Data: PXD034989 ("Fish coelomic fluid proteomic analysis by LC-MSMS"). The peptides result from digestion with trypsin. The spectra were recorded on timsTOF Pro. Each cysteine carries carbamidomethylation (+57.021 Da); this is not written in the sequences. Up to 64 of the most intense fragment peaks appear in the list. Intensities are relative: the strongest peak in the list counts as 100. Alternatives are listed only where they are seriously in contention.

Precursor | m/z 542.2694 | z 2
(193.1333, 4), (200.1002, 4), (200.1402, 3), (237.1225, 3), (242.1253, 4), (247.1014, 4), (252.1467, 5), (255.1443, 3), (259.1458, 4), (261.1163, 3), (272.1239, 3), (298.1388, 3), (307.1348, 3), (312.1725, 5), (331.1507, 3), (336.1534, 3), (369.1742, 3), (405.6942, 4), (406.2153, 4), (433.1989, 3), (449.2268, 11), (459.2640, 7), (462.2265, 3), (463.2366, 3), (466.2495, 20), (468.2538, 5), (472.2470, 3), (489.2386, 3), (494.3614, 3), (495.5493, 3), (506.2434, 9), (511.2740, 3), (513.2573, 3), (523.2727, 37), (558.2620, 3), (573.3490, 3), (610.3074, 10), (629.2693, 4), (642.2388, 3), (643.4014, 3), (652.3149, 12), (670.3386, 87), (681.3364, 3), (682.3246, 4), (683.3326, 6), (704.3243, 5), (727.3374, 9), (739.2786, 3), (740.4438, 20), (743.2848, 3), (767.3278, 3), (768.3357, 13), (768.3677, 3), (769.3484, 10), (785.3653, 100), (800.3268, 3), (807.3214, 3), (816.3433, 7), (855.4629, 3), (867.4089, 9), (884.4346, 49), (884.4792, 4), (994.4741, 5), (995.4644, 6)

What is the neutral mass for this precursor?
1082.524 Da, obtained as 2 × (m/z − 1.00728).

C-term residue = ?
It is arginine (R).

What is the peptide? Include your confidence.
AQVDFGPGHR
Confidence: very high, 99%
Other candidates: none

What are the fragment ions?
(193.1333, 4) [n/a], (200.1002, 4) [b2], (200.1402, 3) [n/a], (237.1225, 3) [n/a], (242.1253, 4) [n/a], (247.1014, 4) [n/a], (252.1467, 5) [n/a], (255.1443, 3) [n/a], (259.1458, 4) [n/a], (261.1163, 3) [n/a], (272.1239, 3) [n/a], (298.1388, 3) [n/a], (307.1348, 3) [n/a], (312.1725, 5) [y2], (331.1507, 3) [n/a], (336.1534, 3) [n/a], (369.1742, 3) [n/a], (405.6942, 4) [n/a], (406.2153, 4) [n/a], (433.1989, 3) [n/a], (449.2268, 11) [y4-NH3], (459.2640, 7) [n/a], (462.2265, 3) [n/a], (463.2366, 3) [n/a], (466.2495, 20) [y4], (468.2538, 5) [n/a], (472.2470, 3) [n/a], (489.2386, 3) [n/a], (494.3614, 3) [n/a], (495.5493, 3) [n/a], (506.2434, 9) [y5-NH3], (511.2740, 3) [n/a], (513.2573, 3) [n/a], (523.2727, 37) [y5], (558.2620, 3) [n/a], (573.3490, 3) [n/a], (610.3074, 10) [n/a], (629.2693, 4) [n/a], (642.2388, 3) [n/a], (643.4014, 3) [n/a], (652.3149, 12) [n/a], (670.3386, 87) [y6], (681.3364, 3) [n/a], (682.3246, 4) [n/a], (683.3326, 6) [n/a], (704.3243, 5) [n/a], (727.3374, 9) [n/a], (739.2786, 3) [n/a], (740.4438, 20) [n/a], (743.2848, 3) [n/a], (767.3278, 3) [n/a], (768.3357, 13) [y7-NH3], (768.3677, 3) [n/a], (769.3484, 10) [n/a], (785.3653, 100) [y7], (800.3268, 3) [n/a], (807.3214, 3) [n/a], (816.3433, 7) [n/a], (855.4629, 3) [n/a], (867.4089, 9) [y8-NH3], (884.4346, 49) [y8], (884.4792, 4) [n/a], (994.4741, 5) [y9-H2O], (995.4644, 6) [y9-NH3]

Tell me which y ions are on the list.
y2, y4, y5, y6, y7 and y8.

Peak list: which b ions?
b2.